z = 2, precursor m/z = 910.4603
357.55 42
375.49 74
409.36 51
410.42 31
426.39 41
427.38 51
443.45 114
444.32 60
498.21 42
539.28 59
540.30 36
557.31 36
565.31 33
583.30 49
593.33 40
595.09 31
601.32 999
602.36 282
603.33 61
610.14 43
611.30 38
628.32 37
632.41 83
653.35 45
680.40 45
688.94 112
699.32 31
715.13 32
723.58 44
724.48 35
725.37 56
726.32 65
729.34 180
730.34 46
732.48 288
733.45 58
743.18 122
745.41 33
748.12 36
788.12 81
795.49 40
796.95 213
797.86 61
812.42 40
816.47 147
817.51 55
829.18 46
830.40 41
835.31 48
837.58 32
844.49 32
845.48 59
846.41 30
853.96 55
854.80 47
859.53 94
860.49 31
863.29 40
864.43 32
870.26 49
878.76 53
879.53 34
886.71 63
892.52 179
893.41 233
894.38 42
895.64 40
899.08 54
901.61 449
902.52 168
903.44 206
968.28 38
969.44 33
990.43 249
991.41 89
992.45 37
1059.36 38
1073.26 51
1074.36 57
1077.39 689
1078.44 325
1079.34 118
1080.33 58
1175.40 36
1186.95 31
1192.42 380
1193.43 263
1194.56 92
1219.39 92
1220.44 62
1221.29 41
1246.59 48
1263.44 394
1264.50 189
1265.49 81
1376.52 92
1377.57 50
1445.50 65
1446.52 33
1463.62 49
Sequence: LNESLADSSSSKPELSR
Est. probability: 90%
PTMs: none | Formula: C74H126N22O31 | Theoretical neutral mass: 1818.8959 Da | Mass error: +5.6 ppm | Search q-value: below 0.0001 | Source protein: Casein kinase substrate phosphoprotein PP28 domain-containing protein (BEMITA_LOCUS10603, A0A9P0F4U0) | Location: 104-120 | Taxon: Bemisia tabaci | Observed mass: 1818.906 Da
Fragment ions: 557.31 b5; 601.32 y5; 602.36 y5 isotope; 628.32 b6; 632.41 y12++; 688.94 y13++; 725.37 b7-H2O; 726.32 b7-NH3; 729.34 y6; 730.34 y6 isotope; 732.48 y14++; 743.18 b7; 796.95 y15++; 816.47 y7; 817.51 y7 isotope; 901.61 prec-H2O++; 903.44 y8; 990.43 y9; 991.41 y9 isotope; 1059.36 y10-H2O; 1073.26 b11-H2O; 1074.36 b11-NH3; 1077.39 y10; 1078.44 y10 isotope; 1175.40 y11-NH3; 1192.42 y11; 1193.43 y11 isotope; 1219.39 b12; 1220.44 b12 isotope; 1263.44 y12; 1264.50 y12 isotope; 1376.52 y13; 1377.57 y13 isotope; 1463.62 y14

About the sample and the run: The sample was obtained from Bemisia tabaci. Whole-body proteomes of nine laboratory-reared whitefly populations from two cryptic species (MEAM1 and MED) differing in their ability to transmit Tomato yellow leaf curl virus were compared. The aim was to find insect and bacterial symbiont proteins associated with efficient virus transmission, with three biological and three technical replicates per population. Conditions of this sample: material: whole adult insects; medium: cotton seedlings. Digestion was done with trypsin. Mass spectrometer used: LTQ Orbitrap Velos. The fragment scans are low resolution (about ±0.5 m/z).